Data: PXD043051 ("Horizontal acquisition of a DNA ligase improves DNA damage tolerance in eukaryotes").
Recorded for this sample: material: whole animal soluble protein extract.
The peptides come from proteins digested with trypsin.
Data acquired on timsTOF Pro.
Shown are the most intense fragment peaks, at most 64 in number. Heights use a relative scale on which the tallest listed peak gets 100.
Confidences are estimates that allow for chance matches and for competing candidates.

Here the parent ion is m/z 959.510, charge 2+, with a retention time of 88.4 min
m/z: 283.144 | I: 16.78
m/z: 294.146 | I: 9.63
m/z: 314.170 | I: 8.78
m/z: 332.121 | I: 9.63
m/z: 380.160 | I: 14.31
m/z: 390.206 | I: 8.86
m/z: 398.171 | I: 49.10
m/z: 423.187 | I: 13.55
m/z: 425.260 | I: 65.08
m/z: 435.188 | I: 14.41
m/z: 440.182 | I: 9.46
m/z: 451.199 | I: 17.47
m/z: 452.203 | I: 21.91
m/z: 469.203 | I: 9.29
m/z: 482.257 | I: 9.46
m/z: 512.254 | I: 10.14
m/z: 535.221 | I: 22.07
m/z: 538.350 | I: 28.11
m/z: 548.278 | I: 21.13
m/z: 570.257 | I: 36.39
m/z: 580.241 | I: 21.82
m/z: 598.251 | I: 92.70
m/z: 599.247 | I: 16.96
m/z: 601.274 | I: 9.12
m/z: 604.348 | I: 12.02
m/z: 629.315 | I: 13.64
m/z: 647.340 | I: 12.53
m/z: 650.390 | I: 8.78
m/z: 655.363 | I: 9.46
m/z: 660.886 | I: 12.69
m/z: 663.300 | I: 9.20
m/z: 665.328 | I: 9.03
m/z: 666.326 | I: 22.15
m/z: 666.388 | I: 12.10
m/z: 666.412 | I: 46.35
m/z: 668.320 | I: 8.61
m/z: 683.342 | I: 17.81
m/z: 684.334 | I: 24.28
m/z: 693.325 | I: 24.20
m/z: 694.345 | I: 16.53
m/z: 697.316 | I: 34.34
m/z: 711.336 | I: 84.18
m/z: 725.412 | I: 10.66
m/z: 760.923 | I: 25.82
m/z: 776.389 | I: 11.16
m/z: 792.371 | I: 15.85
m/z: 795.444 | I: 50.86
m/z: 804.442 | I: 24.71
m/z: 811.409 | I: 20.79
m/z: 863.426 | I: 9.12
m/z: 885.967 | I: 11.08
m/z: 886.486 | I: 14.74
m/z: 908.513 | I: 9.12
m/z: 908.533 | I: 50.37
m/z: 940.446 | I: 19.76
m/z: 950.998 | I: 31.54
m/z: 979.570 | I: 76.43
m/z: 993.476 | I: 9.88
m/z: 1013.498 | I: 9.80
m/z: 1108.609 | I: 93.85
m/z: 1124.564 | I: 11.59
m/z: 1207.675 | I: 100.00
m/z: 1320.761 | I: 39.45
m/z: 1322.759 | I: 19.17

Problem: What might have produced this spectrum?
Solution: FYSAELVEALEQLHIR, 0.99

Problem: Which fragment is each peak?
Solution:
a2 283.144
internal-AEL 314.170
b3-H2O 380.160
b3 398.171
y3 425.260
b4-H2O 451.199
b4 469.203
y4 538.350
a5 570.257
b5-H2O 580.241
b5 598.251
y10^2 604.348
y11^2 660.886
y5 666.412
a6 683.342
b6-H2O 693.325
b6 711.336
y12^2 725.412
y13^2 760.923
y6 795.444
y14^2 804.442
y15^2 885.967
y7 908.533
prec-NH3^2 950.998
y8 979.570
y9 1108.609
y10 1207.675
y11 1320.761